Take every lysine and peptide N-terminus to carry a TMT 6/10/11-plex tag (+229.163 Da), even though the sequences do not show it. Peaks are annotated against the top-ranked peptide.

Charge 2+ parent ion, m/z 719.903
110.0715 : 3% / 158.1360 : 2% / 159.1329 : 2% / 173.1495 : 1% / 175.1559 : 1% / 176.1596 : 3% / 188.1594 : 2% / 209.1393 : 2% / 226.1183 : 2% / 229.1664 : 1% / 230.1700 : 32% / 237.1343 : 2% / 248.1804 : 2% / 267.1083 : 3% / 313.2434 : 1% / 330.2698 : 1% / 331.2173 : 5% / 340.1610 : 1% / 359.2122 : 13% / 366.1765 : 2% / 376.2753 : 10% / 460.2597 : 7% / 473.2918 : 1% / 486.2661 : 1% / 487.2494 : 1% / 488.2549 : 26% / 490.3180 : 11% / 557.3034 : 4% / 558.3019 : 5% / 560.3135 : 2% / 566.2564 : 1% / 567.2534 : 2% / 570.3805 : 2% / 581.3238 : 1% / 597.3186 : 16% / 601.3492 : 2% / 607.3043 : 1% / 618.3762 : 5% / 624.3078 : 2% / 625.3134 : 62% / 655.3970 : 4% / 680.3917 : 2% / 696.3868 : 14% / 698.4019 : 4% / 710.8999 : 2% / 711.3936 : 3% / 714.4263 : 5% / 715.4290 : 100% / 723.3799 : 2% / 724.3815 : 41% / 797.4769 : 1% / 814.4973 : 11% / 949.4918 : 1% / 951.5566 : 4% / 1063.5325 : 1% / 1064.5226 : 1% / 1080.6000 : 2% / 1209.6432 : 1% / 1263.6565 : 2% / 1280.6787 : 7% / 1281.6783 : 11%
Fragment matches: 376.28 is y1+, 490.32 is y2+, 618.38 is y3+, 715.43 is y4+, 814.50 is y5+, 951.56 is y6+, 1080.60 is y7+, 359.21 is b1+, 488.25 is b2+, 625.31 is b3+, 724.38 is b4+, 949.49 is b6+, 1063.53 is b7+, 473.29 is y2-NH3+, 601.35 is y3-NH3+, 698.40 is y4-NH3+, 797.48 is y5-NH3+, 607.30 is b3-H2O+, 331.22 is a1+, 460.26 is a2+, 597.32 is a3+, 696.39 is a4+, 710.90 is precursor-H2O++, 711.39 is precursor-NH3++, 209.14 is HV-CO internal, 226.12 is PQ internal, 237.13 is HV internal, 267.11 is EH internal, 340.16 is PQN internal, 366.18 is EHV internal, 110.07 is imm H, 230.17 is whole tag
Suggested sequence: EEHVPQNK
Confidence in the match: 99%
Next best: none found
Mods: only the fixed ones
Intensity explained: 84%
Backbone bonds with an ion: 7 of 7
Taxon: Equus caballus
Neutral mass: 1437.791 Da

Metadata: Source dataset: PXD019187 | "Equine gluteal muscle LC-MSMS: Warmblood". Taxon: Equus caballus. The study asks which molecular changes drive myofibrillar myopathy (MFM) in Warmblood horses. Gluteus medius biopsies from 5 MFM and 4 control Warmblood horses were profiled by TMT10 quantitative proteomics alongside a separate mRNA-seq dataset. Conditions of this sample: strain: Warmblood; material: gluteus medius muscle; mixed groups: myofibrillar myopathy and control horses in one TMT10 set; extract: RIPA buffer protein extract, tryptic peptides. Peptides were generated by digestion with trypsin. Acquisition was done on Q Exactive HF.